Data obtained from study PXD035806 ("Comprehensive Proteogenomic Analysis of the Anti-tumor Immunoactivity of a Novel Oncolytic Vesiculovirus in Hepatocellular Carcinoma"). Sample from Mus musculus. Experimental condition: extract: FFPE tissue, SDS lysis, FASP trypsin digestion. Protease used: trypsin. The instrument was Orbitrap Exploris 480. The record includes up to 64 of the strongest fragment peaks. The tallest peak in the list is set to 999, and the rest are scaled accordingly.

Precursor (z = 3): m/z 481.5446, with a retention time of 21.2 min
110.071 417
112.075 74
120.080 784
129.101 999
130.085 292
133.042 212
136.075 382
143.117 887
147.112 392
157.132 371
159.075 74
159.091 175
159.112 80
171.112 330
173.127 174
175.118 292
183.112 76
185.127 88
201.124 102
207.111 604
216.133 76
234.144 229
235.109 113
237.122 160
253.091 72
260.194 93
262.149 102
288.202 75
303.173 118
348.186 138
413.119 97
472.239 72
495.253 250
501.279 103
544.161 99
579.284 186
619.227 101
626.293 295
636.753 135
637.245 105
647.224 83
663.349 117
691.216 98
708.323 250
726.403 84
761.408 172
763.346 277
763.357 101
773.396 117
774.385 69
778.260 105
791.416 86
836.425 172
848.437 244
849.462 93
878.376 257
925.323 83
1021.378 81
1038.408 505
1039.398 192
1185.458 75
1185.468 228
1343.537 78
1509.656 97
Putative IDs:
#1 VASFC[Carbamidomethyl]DHMFNSK | almost certain
Modifications: carbamidomethylation on C5
Elemental formula: C62H91N17O19S2
Intensity explained: 54%
Cleavages seen: 11 of 11
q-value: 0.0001
Labelled peaks: 147.112 y1; 234.144 y2; 348.186 y3; 495.253 y4; 626.293 y5; 763.357 y6; 878.376 y7; 1038.408 y8; 1185.468 y9; 636.753 y10++; 1343.537 y11; 171.112 b2; 129.101 y1-H2O; 130.085 y1-NH3; 216.133 y2-H2O; 1021.378 y8-NH3; 143.117 a2; 159.075 int(AS); 253.091 int(DH); 413.119 int(C[Carbamidomethyl]DH); 544.161 int(C[Carbamidomethyl]DHM); 110.071 H immonium; 120.080 F immonium; 133.042 C(cam) immonium